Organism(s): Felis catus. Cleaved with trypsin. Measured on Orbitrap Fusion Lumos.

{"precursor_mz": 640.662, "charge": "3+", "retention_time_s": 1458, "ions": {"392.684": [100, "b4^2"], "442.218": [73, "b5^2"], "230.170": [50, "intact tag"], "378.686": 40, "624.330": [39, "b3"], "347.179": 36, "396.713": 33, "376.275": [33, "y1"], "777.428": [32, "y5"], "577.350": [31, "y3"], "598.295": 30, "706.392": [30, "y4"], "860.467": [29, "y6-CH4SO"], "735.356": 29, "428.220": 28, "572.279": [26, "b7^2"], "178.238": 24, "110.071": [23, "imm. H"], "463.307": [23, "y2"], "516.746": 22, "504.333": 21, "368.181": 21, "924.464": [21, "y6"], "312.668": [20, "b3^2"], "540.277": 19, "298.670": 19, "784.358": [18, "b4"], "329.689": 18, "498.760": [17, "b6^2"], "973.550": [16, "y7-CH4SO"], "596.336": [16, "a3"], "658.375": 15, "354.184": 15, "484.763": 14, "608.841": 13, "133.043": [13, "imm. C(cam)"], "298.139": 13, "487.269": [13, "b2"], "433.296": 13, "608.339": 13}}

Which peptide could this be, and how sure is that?
(tmt)-EQHC(cam)VIM(ox)AENSK(tmt)
Confidence: high, 99%

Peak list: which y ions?
y1, y2, y3, y4, y5 and y6.